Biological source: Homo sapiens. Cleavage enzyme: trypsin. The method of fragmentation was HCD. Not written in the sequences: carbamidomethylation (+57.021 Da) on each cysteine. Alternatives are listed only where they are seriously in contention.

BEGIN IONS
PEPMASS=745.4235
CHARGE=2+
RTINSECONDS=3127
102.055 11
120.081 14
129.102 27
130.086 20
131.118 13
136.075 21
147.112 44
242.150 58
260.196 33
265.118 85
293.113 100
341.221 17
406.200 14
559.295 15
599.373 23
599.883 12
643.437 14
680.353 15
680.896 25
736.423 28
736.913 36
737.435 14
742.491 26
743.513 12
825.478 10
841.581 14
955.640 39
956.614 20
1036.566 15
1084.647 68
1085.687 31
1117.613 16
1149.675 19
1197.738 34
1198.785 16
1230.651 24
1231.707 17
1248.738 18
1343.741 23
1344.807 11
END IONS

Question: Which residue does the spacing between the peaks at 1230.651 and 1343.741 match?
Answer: The gap is 113.090, which matches leucine or isoleucine (L/I), residue mass 113.084.

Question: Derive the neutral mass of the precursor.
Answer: 1488.832 Da [(m/z − 1.00728) × 2].

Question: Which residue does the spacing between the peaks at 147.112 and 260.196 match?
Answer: Taking the difference yields 113.084, in agreement with leucine or isoleucine (L/I), residue mass 113.084.

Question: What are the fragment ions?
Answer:
  293.113 b2
  265.118 a2
  1084.647 y9
  147.112 y1
  736.913 p-NH3(2+)
  1197.738 y10
  260.196 y2
  736.423 p-H2O(2+)
  129.102 y1-H2O
  742.491 y6
  680.896 y11(2+)
  1230.651 b10
  599.373 y10(2+)
  1343.741 b11
  136.075 Y immonium
  130.086 y1-NH3
  341.221 NIL internal
  559.295 b9(2+)
  406.200 b3
  643.437 y5
  102.055 a1

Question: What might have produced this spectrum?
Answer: EYIENVVRNILK
Estimated confidence: almost certain